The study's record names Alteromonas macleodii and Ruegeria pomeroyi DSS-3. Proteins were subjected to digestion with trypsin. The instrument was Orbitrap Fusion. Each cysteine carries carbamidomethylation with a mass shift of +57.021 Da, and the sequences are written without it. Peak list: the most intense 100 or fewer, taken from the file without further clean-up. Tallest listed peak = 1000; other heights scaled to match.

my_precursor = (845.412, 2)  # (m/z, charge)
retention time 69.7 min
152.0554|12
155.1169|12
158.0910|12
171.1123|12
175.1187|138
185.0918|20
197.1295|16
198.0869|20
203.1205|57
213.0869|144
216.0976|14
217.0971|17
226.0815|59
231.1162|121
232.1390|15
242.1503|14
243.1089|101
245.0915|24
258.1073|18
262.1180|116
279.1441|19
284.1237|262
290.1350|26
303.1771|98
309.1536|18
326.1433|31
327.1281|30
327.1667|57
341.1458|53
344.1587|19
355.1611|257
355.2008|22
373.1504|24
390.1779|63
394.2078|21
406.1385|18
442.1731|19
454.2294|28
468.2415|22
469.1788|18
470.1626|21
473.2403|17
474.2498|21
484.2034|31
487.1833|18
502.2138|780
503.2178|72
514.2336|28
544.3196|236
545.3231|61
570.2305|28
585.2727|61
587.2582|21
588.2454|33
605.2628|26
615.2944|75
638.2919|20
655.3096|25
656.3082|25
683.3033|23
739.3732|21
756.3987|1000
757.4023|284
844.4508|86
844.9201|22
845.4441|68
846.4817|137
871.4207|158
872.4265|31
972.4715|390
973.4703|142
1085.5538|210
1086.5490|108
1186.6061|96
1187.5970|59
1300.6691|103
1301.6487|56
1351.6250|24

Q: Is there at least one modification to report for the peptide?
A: No.

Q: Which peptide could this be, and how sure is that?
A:
- FNQNTITDPDQIQR, probability 99%

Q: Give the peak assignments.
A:
158.0910: y1-NH3
175.1187: y1
185.0918: internal DP-CO
198.0869: internal NT-H2O
213.0869: internal DP
216.0976: internal NT
242.1503: internal QI
243.1089: internal NQ
245.0915: b2-NH3
262.1180: b2
303.1771: y2
326.1433: internal QNT-H2O
341.1458: internal PDQ
344.1587: internal QNT
373.1504: b3-NH3
390.1779: b3
454.2294: internal PDQI
544.3196: y4
545.3231: y4 13C
587.2582: b5-H2O
588.2454: b5-NH3
605.2628: b5
739.3732: y6-NH3
756.3987: y6
757.4023: y6 13C
871.4207: y7
872.4265: y7 13C
972.4715: y8
973.4703: y8 13C
1085.5538: y9
1086.5490: y9 13C
1186.6061: y10